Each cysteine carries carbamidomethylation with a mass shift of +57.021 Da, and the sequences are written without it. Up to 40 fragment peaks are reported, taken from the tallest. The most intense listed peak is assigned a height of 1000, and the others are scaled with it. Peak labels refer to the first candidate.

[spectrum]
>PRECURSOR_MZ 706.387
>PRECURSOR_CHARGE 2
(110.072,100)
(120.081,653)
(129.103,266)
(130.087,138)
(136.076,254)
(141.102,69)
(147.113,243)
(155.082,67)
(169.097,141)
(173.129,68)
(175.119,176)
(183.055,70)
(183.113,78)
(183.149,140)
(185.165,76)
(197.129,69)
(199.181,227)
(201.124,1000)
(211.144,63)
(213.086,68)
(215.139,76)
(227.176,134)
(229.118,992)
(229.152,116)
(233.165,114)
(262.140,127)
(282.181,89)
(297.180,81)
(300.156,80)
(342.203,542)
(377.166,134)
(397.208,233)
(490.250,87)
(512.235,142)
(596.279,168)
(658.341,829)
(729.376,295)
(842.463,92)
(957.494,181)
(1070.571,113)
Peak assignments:
ion	m/z
y1	147.113
y2	262.140
y3	377.166
y4	490.250
y6	658.341
y7	729.376
y8	842.463
y9	957.494
y10	1070.571
b2	229.118
b3	342.203
y1-H2O	129.103
y1-NH3	130.087
a2	201.124
internal AP-CO	141.102
internal AP	169.097
internal IL-CO	199.181
internal IL	227.176
internal LAP	282.181
internal DLA	300.156
internal DLAP	397.208
internal PALDD	512.235
Proposed peptide: DILLDLAPALDDK
Confidence: 0.99
Mods: none | Chemical formula: C63H106N14O22 | Theoretical neutral mass: 1410.7606 Da | Share of listed intensity explained: 72% | Bonds covered: 10 of 12 | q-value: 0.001 | Neutral mass: 1410.759 Da | Peptide ends: one end was not made by the enzyme | Residues whose order the peaks leave open: D1-I2, P8-A9

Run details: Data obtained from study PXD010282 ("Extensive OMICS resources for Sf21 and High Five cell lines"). The study's record names Spodoptera frugiperda and Trichoplusia ni. Sample conditions: strain: Sf21; material: cells; extract: tryptic peptides, high pH reversed-phase prefractionated; method: MaxQuant Andromeda peak list, HCD FTMS. Proteins were proteolysed with trypsin. Fragments with a clear isotope pattern were recalculated as singly charged ions.